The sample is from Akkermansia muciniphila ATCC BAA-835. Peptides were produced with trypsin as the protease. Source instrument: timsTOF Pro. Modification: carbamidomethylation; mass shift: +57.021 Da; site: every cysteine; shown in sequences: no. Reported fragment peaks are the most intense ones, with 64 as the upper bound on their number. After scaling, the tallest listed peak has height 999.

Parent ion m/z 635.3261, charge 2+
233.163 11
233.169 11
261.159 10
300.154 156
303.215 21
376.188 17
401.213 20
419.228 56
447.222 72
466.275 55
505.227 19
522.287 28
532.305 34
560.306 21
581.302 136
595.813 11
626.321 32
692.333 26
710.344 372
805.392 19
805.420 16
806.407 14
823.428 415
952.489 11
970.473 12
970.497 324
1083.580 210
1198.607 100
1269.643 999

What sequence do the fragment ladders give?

For precursor m/z 635.3261 and charge 2+: neutral mass 1268.638 Da.

The y ladder begins at 19.018 (water plus a proton) and is read from the C-terminus:
y2 303.215: +284.197 = a gap, perhaps K + R
y3 466.275: +163.060 = Y
y4 581.302: +115.027 = D
y5 710.344: +129.042 = E
y6 823.428: +113.084 = L/I
y7 970.497: +147.069 = F
y8 1083.580: +113.083 = L/I
y9 1198.607: +115.027 = D
Mass difference, last y ion to MH+: 71.04 = A

b series, read from the N-terminus, beginning at a proton (1.007):
b(n) 300.154: +299.147 = a gap, perhaps L/I + W
b(n) 447.222: +147.068 = F
b(n) 560.306: +113.084 = L/I

The steps fix ADLFLEDY{284.197}, where a mass stands for residues that they leave open. I and L are not distinguished.

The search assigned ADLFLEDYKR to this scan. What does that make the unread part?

KR weighs 284.196, for the gap of 284.197.
Its calculated mass is 1268.640 Da, and the precursor gives 1268.638.

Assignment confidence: secure
Marked peaks: {"1269.643": "precursor", "823.428": "y6", "710.344": "y5", "970.497": "y7", "1083.580": "y8", "300.154": "b3", "581.302": "y4", "1198.607": "y9", "447.222": "b4", "419.228": "a4", "466.275": "y3", "626.321": "precursor-H2O^2", "692.333": "y5-H2O", "560.306": "b5", "303.215": "y2", "505.227": "internal FLED", "376.188": "internal DLF", "805.420": "y6-H2O", "806.407": "y6-NH3", "952.489": "y7-H2O", "233.163": "internal LF-CO", "261.159": "internal LF"}